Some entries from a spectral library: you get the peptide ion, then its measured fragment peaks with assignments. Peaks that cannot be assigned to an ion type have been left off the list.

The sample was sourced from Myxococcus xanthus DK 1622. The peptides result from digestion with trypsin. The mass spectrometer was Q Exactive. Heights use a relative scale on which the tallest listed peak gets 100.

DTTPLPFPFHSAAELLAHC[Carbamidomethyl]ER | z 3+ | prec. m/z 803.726
175.12 -> I=16 [y1]
183.15 -> I=50 [internal PL-CO]
189.09 -> I=10 [a2]
199.07 -> I=33 [b2-H2O]
199.11 -> I=9 [internal TP]
211.14 -> I=29 [internal PL]
217.08 -> I=11 [b2]
217.13 -> I=31 [internal PF-CO]
245.13 -> I=22 [internal PF]
300.12 -> I=39 [b3-H2O]
301.13 -> I=8 [y4(2+)]
397.17 -> I=9 [b4-H2O]
464.19 -> I=10 [y3]
601.25 -> I=23 [y4]
626.31 -> I=9 [internal PFPFH]
672.29 -> I=25 [y5]
697.34 -> I=18 [y12(2+)]
785.37 -> I=16 [y6]
810.39 -> I=8 [y14-H2O(2+)]
819.40 -> I=96 [y14(2+)]
892.93 -> I=13 [y15(2+)]
898.46 -> I=10 [y7]
941.46 -> I=100 [y16(2+)]
998.00 -> I=15 [y17(2+)]
1027.50 -> I=11 [y8]
1046.53 -> I=33 [y18(2+)]
1098.54 -> I=14 [y9]
1169.58 -> I=13 [y10]
1256.60 -> I=27 [y11]
1393.66 -> I=14 [y12]
1637.79 -> I=13 [y14]
Estimated probability: 99%

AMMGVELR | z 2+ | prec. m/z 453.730
72.08 -> I=59 [Imm-V]
84.04 -> I=10 [Imm-E-H2O]
86.10 -> I=100 [Imm-L/I]
102.06 -> I=9 [Imm-E]
104.05 -> I=57 [Imm-M]
158.09 -> I=7 [y1-NH3]
175.09 -> I=80 [a2]
175.12 -> I=34 [y1]
189.07 -> I=6 [internal MG]
203.08 -> I=38 [b2]
288.20 -> I=26 [y2]
417.24 -> I=9 [y3]
516.32 -> I=7 [y4]
573.33 -> I=55 [y5]
704.37 -> I=62 [y6]
Estimated probability: 99%

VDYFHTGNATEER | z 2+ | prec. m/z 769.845
110.07 -> I=60 [Imm-H]
136.08 -> I=100 [Imm-Y]
175.12 -> I=87 [y1]
285.13 -> I=18 [internal FH]
304.16 -> I=22 [y2]
378.17 -> I=41 [b3]
498.73 -> I=20 [y9-H2O(2+)]
507.73 -> I=55 [y9(2+)]
776.35 -> I=59 [y7]
877.40 -> I=98 [y8]
1014.46 -> I=88 [y9]
Estimated probability: 99%